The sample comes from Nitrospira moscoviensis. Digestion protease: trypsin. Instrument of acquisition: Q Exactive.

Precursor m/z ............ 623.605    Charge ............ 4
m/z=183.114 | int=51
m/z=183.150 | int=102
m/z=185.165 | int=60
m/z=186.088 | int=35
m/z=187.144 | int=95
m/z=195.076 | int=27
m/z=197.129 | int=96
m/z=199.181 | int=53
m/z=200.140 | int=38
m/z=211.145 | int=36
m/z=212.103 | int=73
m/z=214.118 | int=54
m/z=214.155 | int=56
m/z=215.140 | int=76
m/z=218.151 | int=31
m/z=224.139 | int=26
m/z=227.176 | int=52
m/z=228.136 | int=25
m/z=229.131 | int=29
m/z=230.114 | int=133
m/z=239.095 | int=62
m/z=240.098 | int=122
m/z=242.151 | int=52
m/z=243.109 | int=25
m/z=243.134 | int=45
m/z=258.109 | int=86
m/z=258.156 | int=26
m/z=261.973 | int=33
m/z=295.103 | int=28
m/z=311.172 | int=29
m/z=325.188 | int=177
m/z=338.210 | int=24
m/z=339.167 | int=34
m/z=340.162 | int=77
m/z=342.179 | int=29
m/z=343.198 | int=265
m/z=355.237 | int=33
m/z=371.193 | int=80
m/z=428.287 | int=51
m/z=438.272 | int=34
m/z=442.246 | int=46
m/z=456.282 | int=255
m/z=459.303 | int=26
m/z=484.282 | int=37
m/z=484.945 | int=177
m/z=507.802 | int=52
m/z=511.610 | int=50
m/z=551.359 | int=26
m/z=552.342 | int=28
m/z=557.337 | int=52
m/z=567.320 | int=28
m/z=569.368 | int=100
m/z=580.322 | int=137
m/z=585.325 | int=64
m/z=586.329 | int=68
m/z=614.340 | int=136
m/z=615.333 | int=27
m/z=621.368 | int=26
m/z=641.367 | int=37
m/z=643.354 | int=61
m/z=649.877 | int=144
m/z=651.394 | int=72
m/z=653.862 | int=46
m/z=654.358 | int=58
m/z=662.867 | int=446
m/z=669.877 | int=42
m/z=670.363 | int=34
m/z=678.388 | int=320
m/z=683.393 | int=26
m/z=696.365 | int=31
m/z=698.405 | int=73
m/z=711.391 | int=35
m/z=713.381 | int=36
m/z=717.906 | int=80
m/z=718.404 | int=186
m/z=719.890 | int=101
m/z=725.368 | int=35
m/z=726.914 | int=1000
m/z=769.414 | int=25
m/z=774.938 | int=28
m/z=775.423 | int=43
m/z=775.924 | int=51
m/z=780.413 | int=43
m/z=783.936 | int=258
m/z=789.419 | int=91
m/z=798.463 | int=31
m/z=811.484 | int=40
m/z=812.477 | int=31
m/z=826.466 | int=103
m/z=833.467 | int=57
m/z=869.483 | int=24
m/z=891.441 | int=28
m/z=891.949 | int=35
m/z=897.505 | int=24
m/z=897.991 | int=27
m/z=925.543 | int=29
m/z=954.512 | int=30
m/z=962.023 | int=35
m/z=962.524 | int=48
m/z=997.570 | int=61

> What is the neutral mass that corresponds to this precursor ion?
The value is 2490.391 Da, the product of (m/z − 1.00728) and 4.

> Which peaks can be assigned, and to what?
| m/z | ion |
|---|---|
| 459.303 | y(4)+ |
| 507.802 | y(8)++ |
| 557.337 | y(9)++ +V |
| 621.368 | y(10)++ +Q |
| 649.877 | y(11)++ +G |
| 678.388 | y(12)++ +G |
| 726.914 | y(13)++ +P |
| 484.945 | y(13)+++ |
| 783.936 | y(14)++ +N |
| 833.467 | y(15)++ +V |
| 897.505 | y(16)++ +Q |
| 962.023 | y(17)++ +E |
| 215.140 | b(2)+ +IT |
| 343.198 | b(3)+ +Q |
| 456.282 | b(4)+ +L |
| 569.368 | b(5)+ +I |
| 698.405 | b(6)+ +E |
| 826.466 | b(7)+ +Q |
| 925.543 | b(8)+ +V |
| 811.484 | y(7)-NH3+ |
| 997.570 | y(8)-NH3+ |
| 641.367 | y(11)-NH3++ |
| 669.877 | y(12)-NH3++ |
| 718.404 | y(13)-NH3++ |
| 775.423 | y(14)-NH3++ |
| 197.129 | b(2)-H2O+ |
| 325.188 | b(3)-H2O+ |
| 438.272 | b(4)-H2O+ |
| 551.359 | b(5)-H2O+ |
| 552.342 | b(5)-NH3+ |
| 187.144 | a(2)+ |
| 428.287 | a(4)+ |
| 186.088 | internal GQ |
| 199.181 | internal LI-CO |
| 200.140 | internal QV-CO |
| 212.103 | internal NP |
| 214.118 | internal VN |
| 214.155 | internal QL-CO |
| 227.176 | internal LI |
| 228.136 | internal QV |
| 230.114 | internal TQ |
| 240.098 | internal EQ-H2O |
| 242.151 | internal QL |
| 243.109 | internal GGQ |
| 243.134 | internal IE |
| 258.109 | internal EQ |
| 311.172 | internal VNP |
| 340.162 | internal PGGQ |
| 342.179 | internal QVN |
| 355.237 | internal QLI |
| 371.193 | internal IEQ |
| 775.924 | y(14)-NH3++ iso1 |
| 962.524 | y(17)++ iso1 |

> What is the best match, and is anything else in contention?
{"ITQLIEQVNPGGQVWNVRVGRK": "very strong"}

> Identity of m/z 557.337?
m/z 557.337 is labelled y(9)++, which refers to the last 9 residues (VWNVRVGRK), charge 2+.

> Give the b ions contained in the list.
b2, b3, b4, b5, b6, b7 and b8.